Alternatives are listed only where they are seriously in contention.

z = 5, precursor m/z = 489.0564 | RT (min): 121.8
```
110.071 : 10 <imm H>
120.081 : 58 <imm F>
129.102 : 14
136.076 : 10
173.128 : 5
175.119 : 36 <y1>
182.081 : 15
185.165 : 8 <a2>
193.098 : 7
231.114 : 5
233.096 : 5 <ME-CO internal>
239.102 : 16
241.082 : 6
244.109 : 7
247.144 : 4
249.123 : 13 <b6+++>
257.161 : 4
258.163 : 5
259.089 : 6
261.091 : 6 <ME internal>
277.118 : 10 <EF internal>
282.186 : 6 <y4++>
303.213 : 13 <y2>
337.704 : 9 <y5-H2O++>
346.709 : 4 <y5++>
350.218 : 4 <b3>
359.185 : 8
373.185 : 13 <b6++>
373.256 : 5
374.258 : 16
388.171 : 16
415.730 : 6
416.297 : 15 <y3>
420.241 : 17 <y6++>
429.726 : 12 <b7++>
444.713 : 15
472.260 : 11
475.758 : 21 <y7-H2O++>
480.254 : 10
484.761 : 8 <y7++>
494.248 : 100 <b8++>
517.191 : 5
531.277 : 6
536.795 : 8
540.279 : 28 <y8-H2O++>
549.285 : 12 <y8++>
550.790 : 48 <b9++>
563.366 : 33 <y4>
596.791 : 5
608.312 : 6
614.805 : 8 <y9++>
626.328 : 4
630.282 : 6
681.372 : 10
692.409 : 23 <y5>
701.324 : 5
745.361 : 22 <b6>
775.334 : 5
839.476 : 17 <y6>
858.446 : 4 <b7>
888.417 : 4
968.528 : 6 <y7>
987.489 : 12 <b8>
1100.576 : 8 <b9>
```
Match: VLHEEHIELLMEEFEFLKR [0.99]
Modified residues: none
Calculated monoisotopic mass: 2440.2461 Da
Mass error: -0.2 ppm
Explained intensity: 70%
Bond coverage: 14 of 18
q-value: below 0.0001
From protein: Biliverdin reductase A (Blvra, Q9CY64)
Residues: 119-137
Protein's organism: Mus musculus

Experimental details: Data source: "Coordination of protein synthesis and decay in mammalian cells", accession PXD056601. Sample species: Mus musculus. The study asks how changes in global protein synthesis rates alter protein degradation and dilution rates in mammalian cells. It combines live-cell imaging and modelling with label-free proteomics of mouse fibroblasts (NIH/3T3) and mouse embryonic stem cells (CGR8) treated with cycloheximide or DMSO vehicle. The protease used was trypsin. MS2 spectra: HCD, acquired on Orbitrap Exploris 480.